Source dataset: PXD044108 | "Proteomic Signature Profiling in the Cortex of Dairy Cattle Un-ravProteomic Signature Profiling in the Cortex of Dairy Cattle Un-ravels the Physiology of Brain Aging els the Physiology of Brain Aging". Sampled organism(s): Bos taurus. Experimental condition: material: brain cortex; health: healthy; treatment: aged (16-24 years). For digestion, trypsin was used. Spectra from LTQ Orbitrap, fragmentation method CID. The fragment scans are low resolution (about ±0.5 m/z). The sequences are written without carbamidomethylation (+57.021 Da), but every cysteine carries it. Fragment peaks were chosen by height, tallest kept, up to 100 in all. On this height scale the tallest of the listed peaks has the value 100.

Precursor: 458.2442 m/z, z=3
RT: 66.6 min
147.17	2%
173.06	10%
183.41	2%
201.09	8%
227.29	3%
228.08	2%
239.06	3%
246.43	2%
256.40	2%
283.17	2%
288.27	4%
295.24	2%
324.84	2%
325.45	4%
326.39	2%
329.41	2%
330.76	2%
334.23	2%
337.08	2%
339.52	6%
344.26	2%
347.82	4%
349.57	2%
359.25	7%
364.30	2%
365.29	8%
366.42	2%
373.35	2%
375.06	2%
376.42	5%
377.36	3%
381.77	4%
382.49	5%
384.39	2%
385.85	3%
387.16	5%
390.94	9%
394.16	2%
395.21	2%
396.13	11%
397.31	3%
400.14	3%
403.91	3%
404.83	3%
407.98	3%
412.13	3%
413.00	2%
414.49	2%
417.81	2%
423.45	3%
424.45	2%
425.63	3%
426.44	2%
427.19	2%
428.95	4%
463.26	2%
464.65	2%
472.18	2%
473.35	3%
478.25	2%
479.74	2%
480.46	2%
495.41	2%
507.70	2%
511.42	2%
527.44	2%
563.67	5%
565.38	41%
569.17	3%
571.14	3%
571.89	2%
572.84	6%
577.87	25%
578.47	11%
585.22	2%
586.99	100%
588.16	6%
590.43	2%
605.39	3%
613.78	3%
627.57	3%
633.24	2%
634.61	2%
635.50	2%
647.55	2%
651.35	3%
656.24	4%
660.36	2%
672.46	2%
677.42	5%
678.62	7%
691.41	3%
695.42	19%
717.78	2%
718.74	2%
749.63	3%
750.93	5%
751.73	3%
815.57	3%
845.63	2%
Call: TVTHANALTVMSK
How sure: 0.80
Observed mass: 1371.711 Da
Peak identities: 147.17 -> y1 | 365.29 -> y3 | 565.38 -> y5 | 586.99 -> y11²⁺ | 201.09 -> b2 | 695.42 -> b7 | 577.87 -> y11-H2O²⁺ | 173.06 -> a2 | 396.13 -> b8-H2O²⁺ or b8-NH3²⁺ | 366.42 -> y3 M+1